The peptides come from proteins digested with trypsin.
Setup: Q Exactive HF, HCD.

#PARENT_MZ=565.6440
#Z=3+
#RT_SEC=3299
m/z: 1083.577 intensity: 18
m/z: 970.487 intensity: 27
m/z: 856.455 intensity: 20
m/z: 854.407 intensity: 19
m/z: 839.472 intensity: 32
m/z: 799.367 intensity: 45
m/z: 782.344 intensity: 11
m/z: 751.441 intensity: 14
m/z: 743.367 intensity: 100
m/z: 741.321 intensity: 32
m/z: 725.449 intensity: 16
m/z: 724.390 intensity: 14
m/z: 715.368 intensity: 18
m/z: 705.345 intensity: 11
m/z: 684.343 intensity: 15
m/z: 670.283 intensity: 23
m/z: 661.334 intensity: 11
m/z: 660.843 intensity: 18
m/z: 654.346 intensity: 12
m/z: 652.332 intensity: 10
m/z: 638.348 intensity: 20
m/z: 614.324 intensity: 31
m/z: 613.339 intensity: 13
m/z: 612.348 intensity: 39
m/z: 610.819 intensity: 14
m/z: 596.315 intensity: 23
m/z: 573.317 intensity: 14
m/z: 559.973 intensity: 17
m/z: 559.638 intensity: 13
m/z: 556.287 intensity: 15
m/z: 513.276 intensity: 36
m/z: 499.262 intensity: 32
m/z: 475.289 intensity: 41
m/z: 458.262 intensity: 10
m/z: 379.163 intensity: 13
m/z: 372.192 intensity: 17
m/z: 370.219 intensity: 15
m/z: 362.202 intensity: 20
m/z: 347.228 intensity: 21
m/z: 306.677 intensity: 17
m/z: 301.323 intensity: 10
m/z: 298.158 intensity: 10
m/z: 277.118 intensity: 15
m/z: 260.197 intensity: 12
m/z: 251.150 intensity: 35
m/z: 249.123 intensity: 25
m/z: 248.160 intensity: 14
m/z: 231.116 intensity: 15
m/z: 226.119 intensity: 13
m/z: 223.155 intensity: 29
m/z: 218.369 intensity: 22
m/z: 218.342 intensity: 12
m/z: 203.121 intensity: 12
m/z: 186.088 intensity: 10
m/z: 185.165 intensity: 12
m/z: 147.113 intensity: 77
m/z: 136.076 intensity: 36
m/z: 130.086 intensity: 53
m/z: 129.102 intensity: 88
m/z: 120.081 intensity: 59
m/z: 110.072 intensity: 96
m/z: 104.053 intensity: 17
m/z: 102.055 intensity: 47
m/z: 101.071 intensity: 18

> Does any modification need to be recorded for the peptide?
The answer is no.

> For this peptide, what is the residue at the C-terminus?
K (lysine).

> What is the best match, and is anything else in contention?
RQLDTEINLHLNTK (0.99)

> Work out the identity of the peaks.
743.37 -> b6, 110.07 -> H immonium, 129.10 -> y1-H2O, 147.11 -> y1, 130.09 -> y1-NH3, 102.06 -> E immonium, 475.29 -> y4, 612.35 -> y5, 513.28 -> b4, 251.15 -> int LH, 839.47 -> y7, 614.32 -> b5, 223.16 -> int LH-CO, 970.49 -> b8, 596.32 -> b5-H2O, 856.46 -> b7, 362.20 -> y3, 715.37 -> b12-H2O²⁺, 101.07 -> Q immonium, 1083.58 -> b9, 372.19 -> b6²⁺, 559.97 -> precursor-NH3³⁺, 306.68 -> y5²⁺, 248.16 -> y2, 724.39 -> b12²⁺, 610.82 -> b10²⁺, 559.64 -> precursor-H2O³⁺, 298.16 -> y5-NH3²⁺, 458.26 -> y4-NH3
Another precursor seems to contribute: RNVEGQDM(+15.99)LYQSLK, 3+, precursor 566.28. Ions: 260.20 -> y2, 347.23 -> y3, 370.22 -> b3, 499.26 -> b4, 556.29 -> b5, 638.35 -> y5, 684.34 -> b6, 799.37 -> b7